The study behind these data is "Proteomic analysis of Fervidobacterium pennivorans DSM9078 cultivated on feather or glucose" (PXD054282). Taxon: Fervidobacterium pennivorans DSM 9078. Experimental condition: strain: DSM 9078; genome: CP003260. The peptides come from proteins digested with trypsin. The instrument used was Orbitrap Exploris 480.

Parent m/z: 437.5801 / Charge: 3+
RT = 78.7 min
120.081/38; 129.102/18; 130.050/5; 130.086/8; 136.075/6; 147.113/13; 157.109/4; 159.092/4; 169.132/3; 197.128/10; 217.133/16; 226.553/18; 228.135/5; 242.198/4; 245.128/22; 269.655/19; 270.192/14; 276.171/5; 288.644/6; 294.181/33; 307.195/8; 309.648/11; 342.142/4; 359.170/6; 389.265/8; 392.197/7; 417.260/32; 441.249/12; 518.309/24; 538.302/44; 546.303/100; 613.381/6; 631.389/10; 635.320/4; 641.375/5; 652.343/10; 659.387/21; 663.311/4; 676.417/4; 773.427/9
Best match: RLFEINPFFK
Estimated confidence: 0.99
PTMs: none; Formula: C65H95N15O14; Error: +0.1 ppm; Explained intensity: 84%; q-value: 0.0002; Protein match: Zn-dependent hydrolase, glyoxylase (Ferpe_0601, H9UB38); Protein positions: 196-205; Observed mass: 1309.718 Da
Ions assigned: 120.081 [immonium F], 129.102 [y1-H2O], 130.086 [y1-NH3], 147.113 [y1], 217.133 [int. PF-CO], 228.135 [int. IN], 242.198 [a2], 245.128 [int. PF], 269.655 [y4^2+], 270.192 [b2], 276.171 [y2-H2O], 294.181 [y2], 359.170 [int. NPF], 389.265 [a3], 392.197 [int. PFF], 417.260 [b3], 441.249 [y3], 518.309 [a4], 538.302 [y4], 546.303 [b4], 631.389 [a5], 635.320 [y5-NH3], 641.375 [b5-H2O], 652.343 [y5], 659.387 [b5], 773.427 [b6]